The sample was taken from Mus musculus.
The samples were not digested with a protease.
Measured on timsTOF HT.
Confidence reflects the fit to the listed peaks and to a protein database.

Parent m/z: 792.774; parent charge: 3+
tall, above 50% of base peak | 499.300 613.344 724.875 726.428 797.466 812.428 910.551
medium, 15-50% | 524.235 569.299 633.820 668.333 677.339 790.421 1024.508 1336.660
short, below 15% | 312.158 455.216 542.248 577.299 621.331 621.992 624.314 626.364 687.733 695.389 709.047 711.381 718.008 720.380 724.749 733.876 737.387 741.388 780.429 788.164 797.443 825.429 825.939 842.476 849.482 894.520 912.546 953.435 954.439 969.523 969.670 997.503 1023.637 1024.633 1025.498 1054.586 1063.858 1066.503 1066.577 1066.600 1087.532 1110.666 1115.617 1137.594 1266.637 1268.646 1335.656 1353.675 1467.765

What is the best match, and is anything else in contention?
[Acetyl]-AGVLSRDAPDIESILALNPRVQ
P(correct): 99%

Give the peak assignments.
499.300: y4, 613.344: y5 +N, 726.428: y6 +L, 797.466: y7 +A, 910.551: y8 +L, 1023.637: y9 +I, 1110.666: y10 +S, 626.364: b6, 741.388: b7 +D, 812.428: b8 +A, 1024.508: b10 +PD, 1137.594: b11 +I, 569.299: b11++, 1266.637: b12 +E, 633.820: b12++, 1353.675: b13 +S, 677.339: b13++, 733.876: b14++ +I, 790.421: b15++ +L, 825.939: b16++ +A, 1115.617: b21++, 1335.656: b13-H2O, 668.333: b13-H2O++, 724.875: b14-H2O++, 455.216: int PDIE, 542.248: int PDIES, 1024.633: y9 iso1, 1336.660: b13-H2O iso1

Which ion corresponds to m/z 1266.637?
That peak, m/z 1266.637, is b12: the first 12 residues (AGVLSRDAPDIE), charge 1+.

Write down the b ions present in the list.
b6, b7, b8, b10, b11, b12, b13, b14, b15, b16 and b21.